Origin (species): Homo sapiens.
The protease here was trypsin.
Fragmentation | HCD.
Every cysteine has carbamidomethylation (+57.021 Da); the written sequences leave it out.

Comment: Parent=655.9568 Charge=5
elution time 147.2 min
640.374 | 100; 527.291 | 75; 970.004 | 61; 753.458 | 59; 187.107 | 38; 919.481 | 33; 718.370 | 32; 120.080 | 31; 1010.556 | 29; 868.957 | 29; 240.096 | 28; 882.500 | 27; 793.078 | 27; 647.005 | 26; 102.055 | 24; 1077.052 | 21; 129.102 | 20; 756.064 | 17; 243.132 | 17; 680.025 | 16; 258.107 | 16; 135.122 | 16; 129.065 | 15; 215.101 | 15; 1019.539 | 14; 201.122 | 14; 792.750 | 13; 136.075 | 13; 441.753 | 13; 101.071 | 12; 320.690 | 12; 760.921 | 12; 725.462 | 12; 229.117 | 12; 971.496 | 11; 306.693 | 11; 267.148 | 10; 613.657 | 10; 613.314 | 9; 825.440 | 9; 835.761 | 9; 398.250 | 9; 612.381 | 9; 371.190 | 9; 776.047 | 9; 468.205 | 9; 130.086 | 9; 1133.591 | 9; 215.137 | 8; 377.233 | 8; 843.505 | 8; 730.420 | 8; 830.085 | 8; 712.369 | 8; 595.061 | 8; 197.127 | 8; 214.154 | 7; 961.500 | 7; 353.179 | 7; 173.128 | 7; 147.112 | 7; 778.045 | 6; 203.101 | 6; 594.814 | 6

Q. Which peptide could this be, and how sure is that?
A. RIQEIIEQLDVTTSEYEKEKLNERLAK 0.99

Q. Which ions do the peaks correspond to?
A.
- b5, 640.374
- b4, 527.291
- y16^2, 970.004
- b6, 753.458
- internal-DV-CO, 187.107
- y15^2, 919.481
- y18^3, 718.370
- b8, 1010.556
- y14^2, 868.957
- internal-QE-H2O, 240.096
- b7, 882.500
- y16^3, 647.005
- imm(E), 102.055
- y18^2, 1077.052
- y1-H2O, 129.102
- y19^3, 756.064
- internal-EI, 243.132
- y17^3, 680.025
- internal-QE, 258.107
- internal-DV, 215.101
- y17^2, 1019.539
- y2-NH3, 201.122
- imm(Y), 136.075
- b7^2, 441.753
- imm(Q), 101.071
- b5^2, 320.690
- y12^2, 760.921
- a6, 725.462
- internal-LD, 229.117
- y13^2, 825.440
- b3, 398.250
- a5, 612.381
- internal-IQE, 371.190
- y1-NH3, 130.086
- y19^2, 1133.591
- internal-EI-CO, 215.137
- b6^2, 377.233
- y7, 843.505
- y6, 730.420
- y16-NH3^2, 961.500
- internal-IQE-H2O, 353.179
- y1, 147.112
- internal-TT, 203.101

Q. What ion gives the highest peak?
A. The annotation at m/z 640.374 is b5, which stands for the first 5 residues (RIQEI), charge 1+.

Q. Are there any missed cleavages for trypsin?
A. The missed-cleavage count is 4, with no cut after R1, K18, K20 and R24.

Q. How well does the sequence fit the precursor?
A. The theoretical value, m/z 655.9555, yields a relative error of +2.1 ppm.